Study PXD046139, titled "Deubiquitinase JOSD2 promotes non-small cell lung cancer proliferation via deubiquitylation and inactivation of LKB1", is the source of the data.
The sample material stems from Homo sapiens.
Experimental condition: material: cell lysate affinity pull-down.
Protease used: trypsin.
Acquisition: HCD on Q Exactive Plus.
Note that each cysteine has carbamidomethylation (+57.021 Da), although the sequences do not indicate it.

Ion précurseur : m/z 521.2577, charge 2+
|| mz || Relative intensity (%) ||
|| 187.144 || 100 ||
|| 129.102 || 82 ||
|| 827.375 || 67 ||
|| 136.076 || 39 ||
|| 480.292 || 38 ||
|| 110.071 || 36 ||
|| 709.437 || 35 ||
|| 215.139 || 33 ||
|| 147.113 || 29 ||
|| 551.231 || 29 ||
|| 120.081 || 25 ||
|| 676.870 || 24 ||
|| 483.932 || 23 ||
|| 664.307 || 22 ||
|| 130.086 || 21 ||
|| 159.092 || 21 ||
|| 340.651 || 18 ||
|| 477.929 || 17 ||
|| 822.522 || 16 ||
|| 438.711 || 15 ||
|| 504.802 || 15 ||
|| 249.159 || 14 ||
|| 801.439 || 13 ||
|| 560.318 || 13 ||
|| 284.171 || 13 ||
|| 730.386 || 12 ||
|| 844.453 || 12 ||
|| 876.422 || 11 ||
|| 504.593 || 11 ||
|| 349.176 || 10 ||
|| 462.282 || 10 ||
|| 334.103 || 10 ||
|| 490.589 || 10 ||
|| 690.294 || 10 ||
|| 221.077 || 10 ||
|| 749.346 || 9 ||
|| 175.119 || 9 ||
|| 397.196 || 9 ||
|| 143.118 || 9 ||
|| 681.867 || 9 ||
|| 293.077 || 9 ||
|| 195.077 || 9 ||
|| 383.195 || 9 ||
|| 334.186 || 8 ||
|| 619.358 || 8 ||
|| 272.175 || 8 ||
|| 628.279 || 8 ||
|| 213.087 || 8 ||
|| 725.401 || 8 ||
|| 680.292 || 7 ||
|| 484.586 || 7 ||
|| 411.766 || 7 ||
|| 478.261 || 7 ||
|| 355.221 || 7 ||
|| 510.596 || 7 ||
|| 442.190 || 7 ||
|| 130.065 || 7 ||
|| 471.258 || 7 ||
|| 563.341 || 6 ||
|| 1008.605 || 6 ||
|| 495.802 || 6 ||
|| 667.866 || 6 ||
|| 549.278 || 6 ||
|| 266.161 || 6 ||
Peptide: TLYISDSDK
Conf.: 0.99
Runners-up: none found
Mods: none | Formula: C45H72N10O18 | Theoretical neutral mass: 1040.5026 Da | Share of listed intensity explained: 41% | Bond coverage: 5 of 8 | Protein match: Recombining binding protein suppressor of hairless (RBPJ, Q06330) | Position in protein: 127-135
Fragment assignments: 129.102: y1-H2O, 130.086: y1-NH3, 136.076: imm(Y), 147.113: y1, 187.144: a2, 215.139: b2, 349.176: y3, 551.231: y5, 560.318: b5-H2O, 664.307: y6, 827.375: y7